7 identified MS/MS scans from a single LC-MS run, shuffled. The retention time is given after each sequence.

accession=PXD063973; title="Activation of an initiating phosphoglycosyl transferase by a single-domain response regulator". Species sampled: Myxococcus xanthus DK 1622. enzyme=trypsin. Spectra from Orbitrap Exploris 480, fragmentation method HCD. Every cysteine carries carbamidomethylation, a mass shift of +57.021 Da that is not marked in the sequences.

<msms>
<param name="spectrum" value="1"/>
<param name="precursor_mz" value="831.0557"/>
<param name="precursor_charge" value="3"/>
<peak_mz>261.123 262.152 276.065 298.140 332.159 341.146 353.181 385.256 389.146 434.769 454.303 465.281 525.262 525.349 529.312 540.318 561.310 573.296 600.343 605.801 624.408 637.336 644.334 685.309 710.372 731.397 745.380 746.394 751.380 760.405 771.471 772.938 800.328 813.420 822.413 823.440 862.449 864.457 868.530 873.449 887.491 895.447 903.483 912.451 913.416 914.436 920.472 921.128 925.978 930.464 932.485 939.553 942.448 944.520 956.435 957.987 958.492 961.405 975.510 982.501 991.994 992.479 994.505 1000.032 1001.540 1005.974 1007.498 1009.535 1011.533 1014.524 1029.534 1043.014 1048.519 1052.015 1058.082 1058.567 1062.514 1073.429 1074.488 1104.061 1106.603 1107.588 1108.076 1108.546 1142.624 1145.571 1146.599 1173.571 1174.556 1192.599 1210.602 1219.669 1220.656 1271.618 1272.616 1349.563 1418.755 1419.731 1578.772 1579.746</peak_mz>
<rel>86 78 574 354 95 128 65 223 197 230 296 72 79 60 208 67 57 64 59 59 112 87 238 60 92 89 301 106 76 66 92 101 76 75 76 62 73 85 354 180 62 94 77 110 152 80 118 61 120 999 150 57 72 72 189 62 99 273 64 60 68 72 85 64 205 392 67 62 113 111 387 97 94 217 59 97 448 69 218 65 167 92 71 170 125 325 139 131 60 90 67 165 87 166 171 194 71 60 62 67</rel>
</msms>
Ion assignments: y9 930.46, b2 276.07, y10 1029.53, y7 745.38, y6 644.33, y3 385.26, y20++ 1052.02, y5 529.31, b3 389.15, b12 1349.56, y8 873.45, y21++ 1108.55, b9 913.42, int PAGD 341.15, y11 1142.62, y10-H2O 1011.53, y9-H2O 912.45, y20-H2O++ 1043.01, b8 800.33, y13 1418.76, b10 1073.43, y14 1578.77
Candidates, best first:
1. DCLPAGDALCFELVGQTDGSPLR - 99%
RT: 35.5 min

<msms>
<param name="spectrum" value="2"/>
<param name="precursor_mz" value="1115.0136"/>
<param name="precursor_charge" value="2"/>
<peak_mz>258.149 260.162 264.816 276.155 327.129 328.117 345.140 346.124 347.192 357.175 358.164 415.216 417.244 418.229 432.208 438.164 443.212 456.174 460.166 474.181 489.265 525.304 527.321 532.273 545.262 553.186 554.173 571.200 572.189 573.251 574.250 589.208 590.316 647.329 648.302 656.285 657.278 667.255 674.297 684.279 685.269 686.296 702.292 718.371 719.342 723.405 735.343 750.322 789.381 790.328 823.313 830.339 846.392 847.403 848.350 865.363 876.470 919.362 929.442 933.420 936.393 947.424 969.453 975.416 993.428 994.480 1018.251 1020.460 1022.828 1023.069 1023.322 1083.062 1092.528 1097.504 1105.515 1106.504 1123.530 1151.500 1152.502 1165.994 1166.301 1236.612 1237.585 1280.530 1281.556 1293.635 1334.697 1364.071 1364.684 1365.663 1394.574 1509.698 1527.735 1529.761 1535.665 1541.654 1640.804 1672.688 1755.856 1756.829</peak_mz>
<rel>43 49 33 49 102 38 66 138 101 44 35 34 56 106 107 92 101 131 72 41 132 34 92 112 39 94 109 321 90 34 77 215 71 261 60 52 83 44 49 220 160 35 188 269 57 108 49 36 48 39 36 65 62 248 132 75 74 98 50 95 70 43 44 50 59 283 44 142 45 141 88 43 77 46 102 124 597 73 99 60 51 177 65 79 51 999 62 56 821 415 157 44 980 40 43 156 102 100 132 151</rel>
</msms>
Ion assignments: y13 1293.64, y15 1527.74, y14 1364.68, y11 1123.53, b5-H2O 571.20, y10 994.48, y8 718.37, y7 647.33, y9 847.40, b6-H2O 684.28, b5 589.21, b6 702.29, y12 1236.61, b6-NH3 685.27, int TED 346.12, y5 489.27, y17 1755.86, b4-H2O 456.17, b10 1106.50, y4 418.23, b3-H2O 327.13, y11-H2O 1105.52, y16 1640.80, y3 347.19, b8-NH3 919.36, b5-NH3 572.19, b7 865.36, int NTED 460.17, y6 590.32, b8 936.39, b3 345.14, b9 993.43, b9-H2O 975.42, y2 276.16, a6 674.30, y15-H2O 1509.70, y2-H2O 258.15, b4 474.18, b3-NH3 328.12
Candidates, best first:
1. ENTEDIYAGIEFEAGTAAAEK - 99%
RT: 29.6 min

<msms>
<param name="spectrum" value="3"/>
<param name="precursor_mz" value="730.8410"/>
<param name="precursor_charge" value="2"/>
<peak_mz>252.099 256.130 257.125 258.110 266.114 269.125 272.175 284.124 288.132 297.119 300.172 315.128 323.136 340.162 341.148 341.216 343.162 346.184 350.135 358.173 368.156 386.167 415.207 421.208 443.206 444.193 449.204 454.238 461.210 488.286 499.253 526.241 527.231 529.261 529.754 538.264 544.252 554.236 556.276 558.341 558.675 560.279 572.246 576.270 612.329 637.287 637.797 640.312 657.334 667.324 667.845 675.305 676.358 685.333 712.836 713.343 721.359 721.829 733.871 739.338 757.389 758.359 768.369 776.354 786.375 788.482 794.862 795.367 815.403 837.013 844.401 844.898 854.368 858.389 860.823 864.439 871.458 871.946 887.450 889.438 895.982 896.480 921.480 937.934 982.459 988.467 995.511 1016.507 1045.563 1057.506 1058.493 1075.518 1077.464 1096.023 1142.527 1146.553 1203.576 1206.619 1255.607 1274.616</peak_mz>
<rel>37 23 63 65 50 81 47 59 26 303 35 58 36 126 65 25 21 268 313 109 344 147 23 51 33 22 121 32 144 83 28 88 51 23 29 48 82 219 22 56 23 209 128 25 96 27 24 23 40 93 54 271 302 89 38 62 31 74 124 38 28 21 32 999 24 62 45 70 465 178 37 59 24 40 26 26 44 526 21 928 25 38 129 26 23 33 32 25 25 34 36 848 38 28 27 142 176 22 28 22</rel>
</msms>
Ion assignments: y7 776.35, y8 889.44, y9 1075.52, b5-H2O 368.16, b4-H2O 297.12, y6 675.31, y3 346.18, b6-H2O 554.24, y5 560.28, y11 1203.58, b5 386.17, y4 461.21, y10 1146.55, b6 572.25, a5 358.17, b7-H2O 667.32, b7 685.33, a6 544.25, b3 258.11, int GAGA 257.13, b4 315.13, y9++ 538.26, int WL-CO 272.18, a7 657.33, y9-NH3 1058.49, int WL 300.17, y9-H2O 1057.51, b8-H2O 768.37, y9-NH3++ 529.75, b8 786.38, b10-H2O 982.46, y9-H2O++ 529.26, y12 1274.62
Candidates, best first:
1. EGAGAWLTDVDGNR - 99%
RT: 25.2 min

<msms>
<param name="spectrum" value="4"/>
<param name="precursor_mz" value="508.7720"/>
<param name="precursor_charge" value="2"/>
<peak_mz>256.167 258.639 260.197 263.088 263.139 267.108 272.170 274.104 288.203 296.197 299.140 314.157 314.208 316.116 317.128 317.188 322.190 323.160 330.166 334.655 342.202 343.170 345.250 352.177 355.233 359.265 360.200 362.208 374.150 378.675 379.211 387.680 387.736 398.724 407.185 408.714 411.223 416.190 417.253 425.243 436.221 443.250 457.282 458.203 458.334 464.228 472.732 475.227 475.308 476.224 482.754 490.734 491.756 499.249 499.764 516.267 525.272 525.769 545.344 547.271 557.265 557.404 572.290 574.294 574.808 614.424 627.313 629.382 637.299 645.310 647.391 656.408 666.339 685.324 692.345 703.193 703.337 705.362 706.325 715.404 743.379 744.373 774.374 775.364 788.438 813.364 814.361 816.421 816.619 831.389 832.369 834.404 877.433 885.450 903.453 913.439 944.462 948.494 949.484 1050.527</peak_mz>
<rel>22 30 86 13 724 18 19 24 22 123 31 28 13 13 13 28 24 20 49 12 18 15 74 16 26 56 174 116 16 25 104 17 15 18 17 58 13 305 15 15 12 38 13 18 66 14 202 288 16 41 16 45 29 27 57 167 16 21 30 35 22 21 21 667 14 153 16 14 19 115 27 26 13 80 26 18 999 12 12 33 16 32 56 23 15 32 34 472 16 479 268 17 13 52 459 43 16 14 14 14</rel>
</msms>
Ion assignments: y6 703.34, y5 574.29, y7 816.42, y8 903.45, y4 475.23, y3 360.20, b3-H2O 296.20, y6-H2O 685.32, y7++ 408.71, prec-H2O++ 499.76, y8-H2O 885.45, int SIE 330.17, b4 443.25, y5-NH3 557.27, int IEV 342.20, y4-NH3 458.20, b4-H2O 425.24, y3-NH3 343.17, b3 314.21
Candidates, best first:
1. LSIEVDNAR - 99%
RT: 18.5 min

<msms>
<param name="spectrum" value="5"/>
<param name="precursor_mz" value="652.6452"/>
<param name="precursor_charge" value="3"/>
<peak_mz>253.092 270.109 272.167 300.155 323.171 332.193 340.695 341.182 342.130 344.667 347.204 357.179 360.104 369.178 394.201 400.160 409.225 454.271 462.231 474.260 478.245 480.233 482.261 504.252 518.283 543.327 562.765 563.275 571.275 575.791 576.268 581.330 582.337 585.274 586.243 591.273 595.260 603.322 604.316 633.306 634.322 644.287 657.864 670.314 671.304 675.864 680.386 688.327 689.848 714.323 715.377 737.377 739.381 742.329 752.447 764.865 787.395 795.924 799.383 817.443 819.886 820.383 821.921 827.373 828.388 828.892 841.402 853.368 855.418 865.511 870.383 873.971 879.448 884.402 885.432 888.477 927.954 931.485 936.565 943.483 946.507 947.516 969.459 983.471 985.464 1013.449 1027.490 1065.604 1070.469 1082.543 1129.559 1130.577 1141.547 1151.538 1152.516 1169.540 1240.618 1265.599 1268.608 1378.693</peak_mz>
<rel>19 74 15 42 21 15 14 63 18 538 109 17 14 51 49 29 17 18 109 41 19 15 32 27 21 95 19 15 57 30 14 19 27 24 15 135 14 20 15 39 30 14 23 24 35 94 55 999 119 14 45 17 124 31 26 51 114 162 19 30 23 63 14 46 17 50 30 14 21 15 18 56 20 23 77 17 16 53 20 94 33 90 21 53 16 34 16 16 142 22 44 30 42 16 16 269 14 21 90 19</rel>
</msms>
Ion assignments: y6 688.33, y6++ 344.67, b10 1169.54, b9 1070.47, y5 591.27, y7 787.40, y3 347.20, y4 462.23, y9 943.48, b11 1268.61, y15++ 885.43, y14-NH3++ 820.38, y13++ 764.87, y14++ 828.89, y7++ 394.20, b7 827.37, y10 1129.56, b3 300.16, a10 1141.55, y6-NH3 671.30, b8 1013.45, int FDH 400.16, y6-H2O 670.31, b10++ 585.27, y14-H2O++ 819.89, int DH 253.09, int PED 342.13, b10-H2O 1151.54, b10-NH3 1152.52, int FDHW 586.24, int HWGV 480.23, b10-H2O++ 576.27, a11 1240.62
Candidates, best first:
1. GELQFDHWGVVPEDTAR - 99%
RT: 27.6 min

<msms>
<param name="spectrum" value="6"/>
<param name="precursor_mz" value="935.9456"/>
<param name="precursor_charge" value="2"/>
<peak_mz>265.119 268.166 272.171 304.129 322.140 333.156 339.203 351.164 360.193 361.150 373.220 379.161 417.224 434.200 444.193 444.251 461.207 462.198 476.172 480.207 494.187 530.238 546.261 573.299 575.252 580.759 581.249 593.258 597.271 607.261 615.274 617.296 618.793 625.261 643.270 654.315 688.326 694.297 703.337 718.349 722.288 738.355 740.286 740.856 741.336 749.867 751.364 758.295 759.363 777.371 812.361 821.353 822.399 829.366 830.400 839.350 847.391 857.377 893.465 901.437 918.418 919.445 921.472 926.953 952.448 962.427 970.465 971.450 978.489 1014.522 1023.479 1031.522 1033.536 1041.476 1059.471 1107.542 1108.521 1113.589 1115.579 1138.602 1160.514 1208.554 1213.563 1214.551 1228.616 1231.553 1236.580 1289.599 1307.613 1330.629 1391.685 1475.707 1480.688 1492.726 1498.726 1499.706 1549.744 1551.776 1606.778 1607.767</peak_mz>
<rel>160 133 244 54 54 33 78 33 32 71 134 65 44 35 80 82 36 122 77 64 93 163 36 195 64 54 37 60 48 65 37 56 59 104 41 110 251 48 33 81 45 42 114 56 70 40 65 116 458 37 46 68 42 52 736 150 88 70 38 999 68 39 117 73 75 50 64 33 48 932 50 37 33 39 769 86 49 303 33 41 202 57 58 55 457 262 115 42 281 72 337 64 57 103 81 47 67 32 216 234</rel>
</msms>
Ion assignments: y9 901.44, y10 1014.52, y8 830.40, y7 759.36, y12 1228.62, y13 1391.69, y11 1113.59, y6 688.33, y2 272.17, y16 1606.78, y5 573.30, b2 265.12, b8-H2O 839.35, y3 373.22, b5-H2O 462.20, b7 758.30, b7-H2O 740.29, b6-H2O 625.26, y14 1492.73, y4 444.25, b9-H2O 952.45, b4-H2O 361.15, b8 857.38, y15 1549.74, b4 379.16, y14-NH3 1475.71, b5 480.21, b3 322.14, b3-H2O 304.13, b10-H2O 1023.48, y14-NH3++ 738.36, b6 643.27, b10 1041.48, a6 615.27, a4 351.16
Candidates, best first:
1. TYGGTYDVLAAADEATPR - 99%
RT: 27.3 min

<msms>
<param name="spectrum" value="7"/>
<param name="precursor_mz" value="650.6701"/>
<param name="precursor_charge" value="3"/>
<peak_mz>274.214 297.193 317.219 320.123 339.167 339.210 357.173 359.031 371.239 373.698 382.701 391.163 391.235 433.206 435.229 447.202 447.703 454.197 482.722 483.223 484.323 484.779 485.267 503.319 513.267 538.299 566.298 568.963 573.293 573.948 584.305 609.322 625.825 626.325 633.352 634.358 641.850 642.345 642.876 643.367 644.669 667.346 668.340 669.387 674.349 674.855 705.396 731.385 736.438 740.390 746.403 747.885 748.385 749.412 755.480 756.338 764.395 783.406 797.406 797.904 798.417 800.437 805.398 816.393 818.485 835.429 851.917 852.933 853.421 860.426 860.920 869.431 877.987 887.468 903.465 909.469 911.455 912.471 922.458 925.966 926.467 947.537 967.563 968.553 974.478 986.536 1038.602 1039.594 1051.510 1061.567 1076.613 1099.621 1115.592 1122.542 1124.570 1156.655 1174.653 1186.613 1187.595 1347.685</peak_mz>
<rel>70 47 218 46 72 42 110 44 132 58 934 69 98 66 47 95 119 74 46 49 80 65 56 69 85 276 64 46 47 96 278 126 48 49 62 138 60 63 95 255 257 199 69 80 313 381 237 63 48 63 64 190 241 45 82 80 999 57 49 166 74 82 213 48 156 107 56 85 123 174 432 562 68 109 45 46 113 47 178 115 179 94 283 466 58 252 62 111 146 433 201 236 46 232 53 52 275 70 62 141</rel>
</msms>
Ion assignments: y6 764.40, y6++ 382.70, y15++ 869.43, y15-NH3++ 860.92, y12++ M+1 674.86, y12++ 674.35, int PKAESA 584.31, y4 538.30, prec-H2O+++ 644.67, y13++ M+1 748.39, y10 1122.54, y14++ 805.40, y5 667.35, y13++ 747.89, y16++ M+1 926.47, y8 922.46, y15-H2O++ 860.43, y9 1051.51, y12 1347.69, y16++ 925.97, y7 835.43, int PKAES 513.27, b11 1186.61, int QDF 391.16, b12++ 642.35, y6-H2O++ 373.70, y11++ M+1 626.33, y11++ 625.83, int PKA 297.19, b10 1115.59
Candidates, best first:
1. VLQDFPKAESAPESYLR - 99%
RT: 24.0 min